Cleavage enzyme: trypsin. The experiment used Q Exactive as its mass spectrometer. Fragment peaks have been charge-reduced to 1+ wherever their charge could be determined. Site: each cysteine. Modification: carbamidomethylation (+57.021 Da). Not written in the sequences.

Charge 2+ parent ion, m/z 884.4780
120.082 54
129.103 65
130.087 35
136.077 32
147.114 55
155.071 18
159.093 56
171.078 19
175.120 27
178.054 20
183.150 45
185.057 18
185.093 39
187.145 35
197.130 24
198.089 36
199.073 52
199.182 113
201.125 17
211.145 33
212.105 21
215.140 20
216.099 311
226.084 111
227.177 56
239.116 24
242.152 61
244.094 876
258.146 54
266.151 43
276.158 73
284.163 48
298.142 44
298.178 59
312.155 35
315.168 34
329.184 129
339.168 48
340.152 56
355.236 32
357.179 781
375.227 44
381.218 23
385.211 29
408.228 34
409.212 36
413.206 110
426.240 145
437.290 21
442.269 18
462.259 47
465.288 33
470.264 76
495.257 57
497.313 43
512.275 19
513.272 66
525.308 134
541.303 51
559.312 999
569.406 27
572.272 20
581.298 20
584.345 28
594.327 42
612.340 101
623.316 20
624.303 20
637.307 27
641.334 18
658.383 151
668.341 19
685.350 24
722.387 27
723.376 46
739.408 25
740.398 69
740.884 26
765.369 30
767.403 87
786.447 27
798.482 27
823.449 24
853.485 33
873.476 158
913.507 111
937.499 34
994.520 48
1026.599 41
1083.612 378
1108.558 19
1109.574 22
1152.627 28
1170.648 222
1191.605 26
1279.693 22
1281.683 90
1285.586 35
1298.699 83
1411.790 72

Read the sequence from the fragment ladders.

Precursor at m/z 884.4780 and 2+, hence neutral mass 1766.941 Da.

We read the y series from the C-terminus, starting from water plus a proton (19.018):
y1 147.114: +128.096 = K
y2 276.158: +129.044 = E
y3 375.227: +99.069 = V
y4 462.259: +87.032 = S
y5 559.312: +97.053 = P
y6 658.383: +99.071 = V
y7 786.447: +128.064 = Q
y8 873.476: +87.029 = S
y10 1083.612: +210.136 = perhaps L/I + P (order unknown)
y11 1170.648: +87.036 = S
y12 1298.699: +128.051 = Q
y13 1411.790: +113.091 = L/I
Step from the final y ion to the whole peptide (MH+): 356.16 = a gap, left open

b series from the N-terminal end, starting value H+ (1.007):
b2 244.094: +243.087 = perhaps D + Q, or E + N, or G + W (order unknown)
b3 357.179: +113.085 = L/I
b4 470.264: +113.085 = L/I
b6 685.350: +215.086 = perhaps N + T, or Q + S (order unknown)

Partial sequence: <gap 243.087>LLQS<gap 210.136>SQVPSVEK. L is written for L/I.

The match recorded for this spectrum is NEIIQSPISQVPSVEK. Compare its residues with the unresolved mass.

The gap of 243.087 is NE, calculated 243.086.
The gap of 210.136 is PI, calculated 210.137.
Calculated mass 1766.941 Da; observed 1766.941 Da.

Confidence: very high, 99%
Fragment annotation:
129.103  y1-H2O
130.087  y1-NH3
147.114  y1
183.150  int(PI-CO)
185.093  int(SP)
197.130  int(VP)
199.182  int(II-CO)
201.125  int(IS)
211.145  int(PI)
216.099  a2
226.084  b2-H2O
227.177  int(II)
242.152  int(IQ)
244.094  b2
258.146  y2-H2O
266.151  int(VPS-H2O)
276.158  y2
284.163  int(VPS)
298.178  int(SPI)
315.168  int(SQV)
329.184  a3
339.168  b3-H2O
340.152  b3-NH3
355.236  int(IIQ)
357.179  b3
375.227  y3
385.211  int(SPIS)
413.206  int(PSVE)
426.240  int(IQSP)
442.269  a4
462.259  y4
470.264  b4
525.308  int(PISQV)
541.303  y5-H2O
559.312  y5
581.298  b5-NH3
658.383  y6
685.350  b6
786.447  y7
873.476  y8
1083.612  y10
1152.627  y11-H2O
1170.648  y11
1281.683  y12-NH3
1298.699  y12
1411.790  y13